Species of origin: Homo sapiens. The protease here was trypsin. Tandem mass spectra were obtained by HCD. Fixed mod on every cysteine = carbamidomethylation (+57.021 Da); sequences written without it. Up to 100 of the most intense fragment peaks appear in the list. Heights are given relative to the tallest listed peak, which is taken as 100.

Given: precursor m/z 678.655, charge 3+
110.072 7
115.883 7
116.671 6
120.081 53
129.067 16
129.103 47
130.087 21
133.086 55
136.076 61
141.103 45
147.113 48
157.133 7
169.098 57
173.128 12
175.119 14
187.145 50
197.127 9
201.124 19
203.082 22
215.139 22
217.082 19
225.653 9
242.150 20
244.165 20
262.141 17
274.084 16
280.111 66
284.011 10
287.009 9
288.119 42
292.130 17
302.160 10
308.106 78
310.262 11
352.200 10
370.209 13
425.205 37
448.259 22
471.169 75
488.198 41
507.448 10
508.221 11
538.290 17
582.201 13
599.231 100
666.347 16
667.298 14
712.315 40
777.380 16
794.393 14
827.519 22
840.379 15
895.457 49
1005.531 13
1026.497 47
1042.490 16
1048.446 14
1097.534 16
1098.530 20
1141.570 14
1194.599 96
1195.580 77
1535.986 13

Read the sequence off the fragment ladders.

Precursor m/z 678.655 at 3+ works out to 2032.943 Da neutral mass.

The y ions, taken from the C-terminus, build up from water plus a proton (19.018):
y1 147.113: +128.095 = K
y2 262.141: +115.028 = D
y3 425.205: +163.064 = Y
y4 538.290: +113.085 = L/I
y5 666.347: +128.057 = Q
y7 895.457: +229.110 = a gap that could be Q + T
y8 1026.497: +131.040 = M
y9 1097.534: +71.037 = A
Between the last y ion and the whole peptide (MH+): 936.42 = an unassigned stretch

b ladder, starting at 1.007 for a proton, read from the N-terminus:
b2 308.106: +307.099 = a gap that could be C(+57.02) + F
b3 471.169: +163.063 = Y
b4 599.231: +128.062 = Q
b5 712.315: +113.084 = L/I
b6 840.379: +128.064 = Q

Given the precursor mass, the b ion at 840.379 and the y ion at 1097.534 break bonds that are 97.04 apart: P

From these steps alone: <gap 307.099>YQLQPAM<gap 229.110>QLYDK. I and L are not distinguished.

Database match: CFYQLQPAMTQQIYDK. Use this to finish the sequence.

C(+57.02)F accounts for the 307.099 gap (calc. 307.099).
TQ accounts for the 229.110 gap (calc. 229.106).
The peptide's calculated mass is 2032.939 Da.

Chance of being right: 0.99
Identified fragments: 147.113 = y1 +K; 262.141 = y2 +D; 425.205 = y3 +Y; 538.290 = y4 +I; 666.347 = y5 +Q; 895.457 = y7 +TQ; 1026.497 = y8 +M; 1097.534 = y9 +A; 308.106 = b2 +CF; 471.169 = b3 +Y; 599.231 = b4 +Q; 712.315 = b5 +L; 840.379 = b6 +Q; 129.103 = y1-H2O; 130.087 = y1-NH3; 777.380 = y6-NH3; 582.201 = b4-NH3; 280.111 = a2; 141.103 = internal PA-CO; 169.098 = internal PA; 242.150 = internal QL; 292.130 = internal YQ; 370.209 = internal QLQ; 120.081 = imm. F; 136.076 = imm. Y; 1098.530 = y9 isotope